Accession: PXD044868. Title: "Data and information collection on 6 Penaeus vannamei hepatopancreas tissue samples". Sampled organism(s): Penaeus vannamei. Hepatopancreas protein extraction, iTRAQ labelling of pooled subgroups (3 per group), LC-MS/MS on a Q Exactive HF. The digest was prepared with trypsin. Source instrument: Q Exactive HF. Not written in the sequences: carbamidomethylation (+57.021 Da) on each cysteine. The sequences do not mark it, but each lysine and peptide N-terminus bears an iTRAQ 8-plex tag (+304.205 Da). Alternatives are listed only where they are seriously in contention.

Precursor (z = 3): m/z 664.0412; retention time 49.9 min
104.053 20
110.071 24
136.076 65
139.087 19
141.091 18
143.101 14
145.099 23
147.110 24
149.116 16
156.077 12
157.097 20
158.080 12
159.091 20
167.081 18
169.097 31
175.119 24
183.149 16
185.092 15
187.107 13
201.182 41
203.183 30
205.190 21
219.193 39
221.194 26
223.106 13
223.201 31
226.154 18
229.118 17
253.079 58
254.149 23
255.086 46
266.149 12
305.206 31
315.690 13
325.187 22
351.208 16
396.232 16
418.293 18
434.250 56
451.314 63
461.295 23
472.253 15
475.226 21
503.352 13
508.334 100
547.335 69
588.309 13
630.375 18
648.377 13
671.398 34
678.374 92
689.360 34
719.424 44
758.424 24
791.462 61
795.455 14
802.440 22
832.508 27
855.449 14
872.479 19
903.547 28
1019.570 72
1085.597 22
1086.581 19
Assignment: EIMLLDVNSYGK (very high)
Modified residues: only the fixed ones
Chemical formula: C75[13C]14H148N20[15N]2O26S
Theoretical neutral mass: 1989.1066 Da
Error: -2.4 ppm
Share of listed intensity explained: 39%
Bonds covered: 11 of 11
Protein: Gamma-interferon-inducible lysosomal thiol reductase (C7M84_018780, A0A423SGN1)
Protein positions: 56-67
Species: Penaeus vannamei
Neutral mass: 1989.102 Da
Assignments: 451.314 y1; 508.334 y2; 671.398 y3; 758.424 y4; 872.479 y5; 1086.581 y7; 434.250 b1; 547.335 b2; 678.374 b3; 791.462 b4; 1019.570 b6; 855.449 y5-NH3; 104.053 Imm-M; 136.076 Imm-Y